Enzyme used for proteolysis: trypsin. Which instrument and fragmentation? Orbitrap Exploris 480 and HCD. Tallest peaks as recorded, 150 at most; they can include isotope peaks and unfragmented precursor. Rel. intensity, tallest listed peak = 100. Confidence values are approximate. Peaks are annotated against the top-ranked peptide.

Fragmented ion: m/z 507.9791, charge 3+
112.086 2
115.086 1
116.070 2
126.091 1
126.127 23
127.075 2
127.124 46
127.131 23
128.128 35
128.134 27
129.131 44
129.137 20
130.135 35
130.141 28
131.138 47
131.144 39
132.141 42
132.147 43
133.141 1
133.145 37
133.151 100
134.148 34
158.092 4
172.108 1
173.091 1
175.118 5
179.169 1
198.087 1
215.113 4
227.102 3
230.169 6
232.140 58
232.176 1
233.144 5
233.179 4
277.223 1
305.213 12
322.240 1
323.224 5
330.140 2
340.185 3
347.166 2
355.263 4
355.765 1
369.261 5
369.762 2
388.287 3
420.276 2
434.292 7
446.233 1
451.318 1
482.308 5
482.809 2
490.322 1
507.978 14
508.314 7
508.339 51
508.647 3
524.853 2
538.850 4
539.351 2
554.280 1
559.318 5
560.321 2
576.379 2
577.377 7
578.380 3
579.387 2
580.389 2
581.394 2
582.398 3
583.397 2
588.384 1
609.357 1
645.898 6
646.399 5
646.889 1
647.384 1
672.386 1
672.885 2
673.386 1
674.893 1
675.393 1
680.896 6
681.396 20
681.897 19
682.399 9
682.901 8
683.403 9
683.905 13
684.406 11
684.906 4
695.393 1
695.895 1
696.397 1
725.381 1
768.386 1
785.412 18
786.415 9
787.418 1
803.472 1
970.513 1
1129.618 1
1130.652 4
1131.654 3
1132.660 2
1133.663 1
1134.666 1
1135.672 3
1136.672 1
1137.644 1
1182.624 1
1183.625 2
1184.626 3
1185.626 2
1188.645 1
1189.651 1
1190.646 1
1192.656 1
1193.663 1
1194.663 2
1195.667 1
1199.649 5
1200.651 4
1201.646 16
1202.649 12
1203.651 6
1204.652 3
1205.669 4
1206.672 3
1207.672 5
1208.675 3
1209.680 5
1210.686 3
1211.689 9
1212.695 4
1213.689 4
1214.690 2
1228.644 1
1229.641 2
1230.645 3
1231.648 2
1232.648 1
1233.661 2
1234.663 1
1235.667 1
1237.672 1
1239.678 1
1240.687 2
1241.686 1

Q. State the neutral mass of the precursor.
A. 1520.915 Da, calculated as (m/z − 1.00728) × 3.

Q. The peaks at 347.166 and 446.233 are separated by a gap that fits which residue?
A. A residue mass of 99.068, that of valine (V), matches the observed gap of 99.067.

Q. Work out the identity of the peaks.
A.
133.151	reporter ion
232.140	y2
131.138	reporter ion
127.124	reporter ion
129.131	reporter ion
132.147	reporter ion
132.141	reporter ion
131.144	reporter ion
133.145	reporter ion
128.128	reporter ion
130.135	reporter ion
134.148	reporter ion
130.141	reporter ion
128.134	reporter ion
126.127	reporter ion
127.131	reporter ion
129.137	reporter ion
785.412	y7
507.978	precursor^3+
305.213	whole tag
786.415	y7 iso1
508.314	precursor^3+ iso1
645.898	b6^2+
369.261	b1^2+
175.118	y1
559.318	y5
646.399	b6^2+ iso1
482.308	b3^2+
233.144	y2 iso1
158.092	y1-17
215.113	y2-17
538.850	b4^2+
508.647	precursor^3+ iso2
340.185	int PEL
482.809	b3^2+ iso1
112.086	Imm-R-17
539.351	b4^2+ iso1
369.762	b1^2+ iso1
560.321	y5 iso1
330.140	y3-17
347.166	y3
768.386	y7-17
554.280	int PELVN[Deamidated]
787.418	y7 iso2
588.384	b5^2+
133.141	reporter ion
446.233	y4

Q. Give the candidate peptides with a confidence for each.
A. [TMTpro]-K[TMTpro]PELVN[Deamidated]GR
Chance of being right: 99%